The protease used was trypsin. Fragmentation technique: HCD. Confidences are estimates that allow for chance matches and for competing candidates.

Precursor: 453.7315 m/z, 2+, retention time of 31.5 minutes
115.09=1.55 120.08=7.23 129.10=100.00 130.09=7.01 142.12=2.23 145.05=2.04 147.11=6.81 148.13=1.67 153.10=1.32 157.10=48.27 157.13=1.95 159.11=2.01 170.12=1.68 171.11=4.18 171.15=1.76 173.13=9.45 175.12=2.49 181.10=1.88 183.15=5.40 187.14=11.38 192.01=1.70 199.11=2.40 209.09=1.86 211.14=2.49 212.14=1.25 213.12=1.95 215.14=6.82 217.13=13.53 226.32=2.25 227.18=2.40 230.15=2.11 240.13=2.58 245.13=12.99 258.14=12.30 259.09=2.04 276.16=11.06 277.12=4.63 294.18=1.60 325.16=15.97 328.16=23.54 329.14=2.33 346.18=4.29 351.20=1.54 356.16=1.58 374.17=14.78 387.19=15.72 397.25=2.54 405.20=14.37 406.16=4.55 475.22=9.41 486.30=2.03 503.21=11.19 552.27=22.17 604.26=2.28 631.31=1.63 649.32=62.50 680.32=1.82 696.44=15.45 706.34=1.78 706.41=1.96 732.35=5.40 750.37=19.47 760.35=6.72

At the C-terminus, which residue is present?
K (lysine).

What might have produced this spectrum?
{"(+43.01)-ITPFEEK": "85%", "none of these": "15%"}

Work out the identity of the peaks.
immonium F (120.08), a1 (129.10), y1-NH3 (130.09), y1 (147.11), b1 (157.10), internal TP-CO (171.11), internal TP-H2O (181.10), internal TP (199.11), internal PF-CO (217.13), a2 (230.15), b2-H2O (240.13), internal PF (245.13), b2 (258.14), internal EE (259.09), y2 (276.16), internal FE (277.12), y5(2+) (325.16), internal TPF (346.18), internal PFE-H2O (356.16), internal PFE (374.17), y3-H2O (387.19), y3 (405.20), internal FEE (406.16), internal TPFE (475.22), internal PFEE (503.21), y4 (552.27), b5 (631.31), y5 (649.32), y6-H2O (732.35), y6 (750.37), b6 (760.35)